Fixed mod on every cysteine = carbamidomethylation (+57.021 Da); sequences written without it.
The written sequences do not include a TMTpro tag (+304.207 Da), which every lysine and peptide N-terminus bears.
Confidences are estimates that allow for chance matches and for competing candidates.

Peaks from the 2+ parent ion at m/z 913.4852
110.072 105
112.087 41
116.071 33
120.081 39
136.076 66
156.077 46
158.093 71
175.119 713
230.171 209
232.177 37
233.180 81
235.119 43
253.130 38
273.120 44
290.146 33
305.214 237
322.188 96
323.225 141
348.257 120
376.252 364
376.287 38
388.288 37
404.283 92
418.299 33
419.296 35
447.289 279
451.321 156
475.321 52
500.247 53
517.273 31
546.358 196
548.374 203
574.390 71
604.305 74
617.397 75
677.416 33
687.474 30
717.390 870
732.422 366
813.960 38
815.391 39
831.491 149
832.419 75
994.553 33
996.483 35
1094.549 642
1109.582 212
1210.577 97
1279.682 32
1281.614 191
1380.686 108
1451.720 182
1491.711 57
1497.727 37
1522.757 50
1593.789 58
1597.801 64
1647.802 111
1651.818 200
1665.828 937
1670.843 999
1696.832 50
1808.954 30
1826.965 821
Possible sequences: {"AAVADVYDISNIDR": "high, 99%"}
Mass error: +0.9 ppm
Share of listed intensity explained: 46%
Bonds covered: 12 of 13
Protein match: Creatine kinase S-type, mitochondrial (CKMT2, P17540)
Precursor neutral mass: 1824.956 Da
Residues whose order the peaks leave open: N11-I12
Peak assignments: y6 at 717.390 | y1 at 175.119 | y9 at 1094.549 | b5 at 732.422 | b1 at 376.252 | b2 at 447.289 | cleaved tag at 305.214 | b8 at 1109.582 | b3 at 546.358 | b6 at 831.491 | a1 at 348.257 | y7 at 832.419 | b4 at 617.397 | y5 at 604.305 | y1-NH3 at 158.093 | imm Y at 136.076 | y4-NH3 at 500.247 | y2-NH3 at 273.120 | imm R-NH3 at 112.087 | y7-NH3 at 815.391 | a2 at 419.296 | b7 at 994.553 | y2 at 290.146 | y4 at 517.273

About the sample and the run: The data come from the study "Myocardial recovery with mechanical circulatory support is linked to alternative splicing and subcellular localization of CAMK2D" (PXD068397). organism=Homo sapiens. Peptides were produced with trypsin as the protease. The spectra were recorded on Q Exactive HF-X. The peak lists were processed by MaxQuant, which moves fragments of known charge to their 1+ m/z.